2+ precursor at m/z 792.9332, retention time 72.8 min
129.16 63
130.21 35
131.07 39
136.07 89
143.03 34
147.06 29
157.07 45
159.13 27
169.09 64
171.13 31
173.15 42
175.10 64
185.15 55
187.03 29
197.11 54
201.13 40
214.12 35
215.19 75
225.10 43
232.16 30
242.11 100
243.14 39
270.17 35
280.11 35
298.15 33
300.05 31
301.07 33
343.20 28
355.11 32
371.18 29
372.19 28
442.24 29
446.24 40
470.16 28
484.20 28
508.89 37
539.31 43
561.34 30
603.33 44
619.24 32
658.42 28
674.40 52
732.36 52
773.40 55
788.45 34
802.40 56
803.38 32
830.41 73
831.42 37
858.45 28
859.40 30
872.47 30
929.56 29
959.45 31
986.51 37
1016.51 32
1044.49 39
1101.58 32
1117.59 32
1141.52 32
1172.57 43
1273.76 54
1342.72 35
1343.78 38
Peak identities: 175.10 -> y1, 959.45 -> y9, 1117.59 -> y11, 1343.78 -> y13, 242.11 -> b2, 355.11 -> b3, 539.31 -> b5, 157.07 -> y1-H2O, 225.10 -> b2-NH3, 214.12 -> a2
Best hit: IQLIASDEVAAEVAR
Confidence in the match: 90%
PTMs: none
Formula: C68H117N19O24
Monoisotopic mass: 1583.8519 Da
Precursor error: -0.0 ppm
Share of listed intensity explained: 18%
Bonds covered: 6 of 14
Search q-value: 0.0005
Source protein: NmrA-like protein (MSMEI_2293, I7FJ02)
Protein's organism: Mycolicibacterium smegmatis
Precursor neutral mass: 1583.852 Da

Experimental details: The sample was taken from Mycolicibacterium smegmatis. The sample: material: whole cells; medium: Middlebrook 7H9; time: mid-exponential phase (OD600 0.8); genotype: nagA deletion mutant. Enzymatic digestion was performed using trypsin. Source instrument: Orbitrap Fusion. MS2 resolution: low (0.5 m/z tolerance).